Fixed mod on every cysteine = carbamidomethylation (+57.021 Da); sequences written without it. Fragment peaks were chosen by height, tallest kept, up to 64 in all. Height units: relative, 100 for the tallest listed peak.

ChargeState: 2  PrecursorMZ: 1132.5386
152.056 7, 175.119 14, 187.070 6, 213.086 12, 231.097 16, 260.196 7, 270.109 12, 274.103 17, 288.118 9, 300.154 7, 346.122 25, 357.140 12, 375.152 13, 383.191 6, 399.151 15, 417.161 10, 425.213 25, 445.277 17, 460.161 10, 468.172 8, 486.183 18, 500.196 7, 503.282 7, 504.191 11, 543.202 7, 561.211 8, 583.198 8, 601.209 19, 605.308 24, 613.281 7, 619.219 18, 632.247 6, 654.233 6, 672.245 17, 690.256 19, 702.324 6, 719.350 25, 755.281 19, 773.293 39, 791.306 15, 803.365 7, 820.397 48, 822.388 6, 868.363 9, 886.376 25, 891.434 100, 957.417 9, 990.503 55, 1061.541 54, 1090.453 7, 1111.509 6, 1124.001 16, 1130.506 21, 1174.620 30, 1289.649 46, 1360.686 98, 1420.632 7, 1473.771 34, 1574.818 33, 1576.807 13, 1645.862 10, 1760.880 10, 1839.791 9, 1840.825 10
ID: SGETEDATIADLAVATNCGQIK
Match confidence: near certain
PTMs: only the fixed ones
Formula: C92H154N26O38S
Calculated mass: 2263.0638 Da
Intensity explained: 79%
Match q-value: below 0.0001
From protein: Enolase (eno, Q5LQL4)
Ions assigned:
- 187.070: int(GE)
- 213.086: int(ET-H2O)
- 231.097: int(ET)
- 260.196: y2
- 270.109: int(GET-H2O)
- 274.103: b3
- 288.118: int(GET)
- 300.154: int(IAD)
- 346.122: int(TED)
- 357.140: b4-H2O
- 375.152: b4
- 417.161: int(GETE)
- 445.277: y4
- 460.161: int(NCGQ)
- 486.183: b5-H2O
- 504.191: b5
- 601.209: b6-H2O
- 605.308: y5
- 619.219: b6
- 672.245: b7-H2O
- 690.256: b7
- 702.324: y6-NH3
- 719.350: y6
- 773.293: b8-H2O
- 791.306: b8
- 803.365: y7-NH3
- 820.397: y7
- 886.376: b9-H2O
- 891.434: y8
- 957.417: b10-H2O
- 990.503: y9
- 1061.541: y10
- 1090.453: b11
- 1174.620: y11
- 1289.649: y12
- 1360.686: y13
- 1473.771: y14
- 1574.818: y15
- 1645.862: y16
- 1760.880: y17

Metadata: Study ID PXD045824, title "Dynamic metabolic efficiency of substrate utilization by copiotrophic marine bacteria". Organisms in this study: Alteromonas macleodii and Ruegeria pomeroyi DSS-3. Experimental condition: strain: DSS-3; material: cells; medium: glucose + acetate. Protease: trypsin. For these measurements the instrument was Orbitrap Fusion.